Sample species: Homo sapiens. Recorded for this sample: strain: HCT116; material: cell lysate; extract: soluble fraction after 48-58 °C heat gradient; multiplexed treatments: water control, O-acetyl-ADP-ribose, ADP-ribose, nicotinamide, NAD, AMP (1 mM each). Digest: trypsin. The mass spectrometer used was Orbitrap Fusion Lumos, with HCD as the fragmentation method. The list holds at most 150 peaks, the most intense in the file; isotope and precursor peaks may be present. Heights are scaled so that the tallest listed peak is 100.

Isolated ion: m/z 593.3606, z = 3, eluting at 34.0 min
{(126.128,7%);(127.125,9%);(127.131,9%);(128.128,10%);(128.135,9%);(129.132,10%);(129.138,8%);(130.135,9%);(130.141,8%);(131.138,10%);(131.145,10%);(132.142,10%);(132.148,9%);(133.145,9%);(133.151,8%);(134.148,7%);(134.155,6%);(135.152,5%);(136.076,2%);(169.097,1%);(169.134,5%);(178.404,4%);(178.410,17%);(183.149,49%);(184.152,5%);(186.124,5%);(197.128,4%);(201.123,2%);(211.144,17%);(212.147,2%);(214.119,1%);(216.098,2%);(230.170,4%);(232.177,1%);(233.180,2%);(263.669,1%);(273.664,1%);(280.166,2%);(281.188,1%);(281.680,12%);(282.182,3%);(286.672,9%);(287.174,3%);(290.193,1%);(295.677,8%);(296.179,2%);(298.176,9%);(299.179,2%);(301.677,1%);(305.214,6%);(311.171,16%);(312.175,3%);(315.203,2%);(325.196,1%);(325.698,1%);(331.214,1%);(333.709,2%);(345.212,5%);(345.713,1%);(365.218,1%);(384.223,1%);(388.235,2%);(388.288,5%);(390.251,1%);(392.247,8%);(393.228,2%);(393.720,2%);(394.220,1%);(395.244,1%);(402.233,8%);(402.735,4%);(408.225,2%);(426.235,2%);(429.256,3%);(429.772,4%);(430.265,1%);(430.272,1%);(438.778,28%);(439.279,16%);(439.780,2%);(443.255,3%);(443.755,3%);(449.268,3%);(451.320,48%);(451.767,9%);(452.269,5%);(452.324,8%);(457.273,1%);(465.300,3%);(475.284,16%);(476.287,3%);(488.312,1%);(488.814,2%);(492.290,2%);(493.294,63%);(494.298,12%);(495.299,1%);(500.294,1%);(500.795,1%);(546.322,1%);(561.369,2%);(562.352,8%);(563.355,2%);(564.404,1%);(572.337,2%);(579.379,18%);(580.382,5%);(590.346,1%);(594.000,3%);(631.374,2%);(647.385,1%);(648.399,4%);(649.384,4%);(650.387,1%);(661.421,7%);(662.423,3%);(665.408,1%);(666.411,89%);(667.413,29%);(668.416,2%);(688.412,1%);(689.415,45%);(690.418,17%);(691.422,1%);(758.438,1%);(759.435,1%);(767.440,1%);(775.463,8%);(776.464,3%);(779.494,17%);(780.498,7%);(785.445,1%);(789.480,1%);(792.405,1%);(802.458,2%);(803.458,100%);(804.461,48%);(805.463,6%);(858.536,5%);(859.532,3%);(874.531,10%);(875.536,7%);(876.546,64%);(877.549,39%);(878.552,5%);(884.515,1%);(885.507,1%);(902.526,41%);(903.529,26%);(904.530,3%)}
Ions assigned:
| m/z | ion |
|---|---|
| 451.320 | y1 +K[TMTpro] |
| 579.379 | y2 +Q |
| 290.193 | y2²⁺ |
| 666.411 | y3 +S |
| 333.709 | y3²⁺ |
| 779.494 | y4 +I |
| 390.251 | y4²⁺ |
| 876.546 | y5 +P |
| 438.778 | y5²⁺ |
| 488.312 | y6²⁺ +V |
| 392.247 | b1 +[TMTpro]-S |
| 493.294 | b2 +T |
| 590.346 | b3 +P |
| 689.415 | b4 +V |
| 803.458 | b5 +N |
| 902.526 | b6 +V |
| 561.369 | y2-H2O |
| 281.680 | y2-NH3²⁺ |
| 648.399 | y3-H2O |
| 649.384 | y3-NH3 |
| 325.196 | y3-NH3²⁺ |
| 858.536 | y5-H2O |
| 429.772 | y5-H2O²⁺ |
| 475.284 | b2-H2O |
| 572.337 | b3-H2O |
| 785.445 | b5-H2O |
| 884.515 | b6-H2O |
| 885.507 | b6-NH3 |
| 465.300 | a2 |
| 562.352 | a3 |
| 661.421 | a4 |
| 775.463 | a5 |
| 874.531 | a6 |
| 169.134 | internal PV-CO |
| 183.149 | internal PI-CO |
| 186.124 | internal VN-CO |
| 197.128 | internal PV |
| 201.123 | internal IS |
| 211.144 | internal PI |
| 214.119 | internal VN |
| 216.098 | internal SQ |
| 280.166 | internal TPV-H2O |
| 298.176 | internal TPV |
| 311.171 | internal PVN |
| 426.235 | internal PISQ |
| 305.214 | cleaved tag |
| 126.128 | reporter |
| 127.125 | reporter |
| 127.131 | reporter |
| 128.128 | reporter |
| 128.135 | reporter |
| 129.132 | reporter |
| 129.138 | reporter |
| 130.135 | reporter |
| 130.141 | reporter |
| 131.138 | reporter |
| 131.145 | reporter |
| 132.142 | reporter |
| 132.148 | reporter |
| 133.145 | reporter |
| 133.151 | reporter |
| 134.148 | reporter |
| 134.155 | reporter |
| 135.152 | reporter |
| 184.152 | internal PI-CO iso1 |
| 212.147 | internal PI iso1 |
| 282.182 | y2-NH3²⁺ iso1 |
| 299.179 | internal TPV iso1 |
| 312.175 | internal PVN iso1 |
| 325.698 | y3-NH3²⁺ iso1 |
| 430.272 | y5-H2O²⁺ iso1 |
| 439.279 | y5²⁺ iso1 |
| 439.780 | y5²⁺ iso2 |
| 452.324 | y1 iso1 |
| 476.287 | b2-H2O iso1 |
| 488.814 | y6²⁺ iso1 |
| 494.298 | b2 iso1 |
| 495.299 | b2 iso2 |
| 563.355 | a3 iso1 |
| 580.382 | y2 iso1 |
| 650.387 | y3-NH3 iso1 |
| 662.423 | a4 iso1 |
| 667.413 | y3 iso1 |
| 668.416 | y3 iso2 |
| 690.418 | b4 iso1 |
| 691.422 | b4 iso2 |
| 776.464 | a5 iso1 |
| 780.498 | y4 iso1 |
| 804.461 | b5 iso1 |
| 805.463 | b5 iso2 |
| 859.532 | y5-H2O iso1 |
| 875.536 | a6 iso1 |
| 877.549 | y5 iso1 |
| 878.552 | y5 iso2 |
| 903.529 | b6 iso1 |
| 904.530 | b6 iso2 |
Putative peptide: [TMTpro]-STPVNVPISQK[TMTpro]
Assignment confidence: 99%
Other contenders: none
Formula: C67[13C]14H138N16[15N]4O23
Monoisotopic mass: 1777.0595 Da
Precursor error: +0.3 ppm
Bonds covered: 10 of 10
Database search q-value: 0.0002
Order not fixed by the main ion series: none